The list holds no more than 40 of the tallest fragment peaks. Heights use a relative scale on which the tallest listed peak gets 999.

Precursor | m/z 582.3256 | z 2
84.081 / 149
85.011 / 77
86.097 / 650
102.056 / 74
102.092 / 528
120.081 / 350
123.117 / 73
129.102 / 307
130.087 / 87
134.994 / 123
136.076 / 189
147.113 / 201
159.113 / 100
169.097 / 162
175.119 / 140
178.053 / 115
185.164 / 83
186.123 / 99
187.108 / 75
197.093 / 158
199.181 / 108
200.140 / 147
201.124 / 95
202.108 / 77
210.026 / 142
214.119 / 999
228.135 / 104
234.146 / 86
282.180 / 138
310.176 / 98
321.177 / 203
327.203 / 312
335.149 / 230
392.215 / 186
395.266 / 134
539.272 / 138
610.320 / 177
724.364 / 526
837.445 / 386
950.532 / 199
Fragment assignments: immonium K-17 = 84.08 | immonium L/I = 86.10 | immonium F = 120.08 | y1-18 = 129.10 | y1-17 = 130.09 | y1 = 147.11 | a2 = 186.12 | b2-17 = 197.09 | int NL-28 = 200.14 | b2 = 214.12 | int NL = 228.14 | y2 = 234.15 | b3-17 = 310.18 | y3 = 321.18 | b3 = 327.20 | y4 = 392.22 | y6 = 610.32 | y7 = 724.36 | y8 = 837.45 | y9 = 950.53
Proposed peptide: VNLLNAFASSK
Reliability: 99%
Modifications: none
Calculated monoisotopic mass: 1162.6346 Da
Error: +1.7 ppm
Intensity explained: 66%
Bonds covered: 8 of 10
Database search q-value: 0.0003
From protein: eIF-2-alpha kinase activator GCN1 (GCN1, P33892)
Protein positions: 323-333
Neutral mass: 1162.637 Da
Residues the ladder does not order: V1-N2, A6-F7

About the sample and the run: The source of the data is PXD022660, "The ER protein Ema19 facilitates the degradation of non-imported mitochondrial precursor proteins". The study's record names Chlamydomonas reinhardtii and Saccharomyces cerevisiae. Sample details: material: cell lysate; medium: full medium with 2% glucose; extract: GFP-Trap co-immunoprecipitation, on-bead tryptic digest. The enzyme used for digestion was trypsin. Measured on Q Exactive HF. Fragment peaks have been charge-reduced to 1+ wherever their charge could be determined.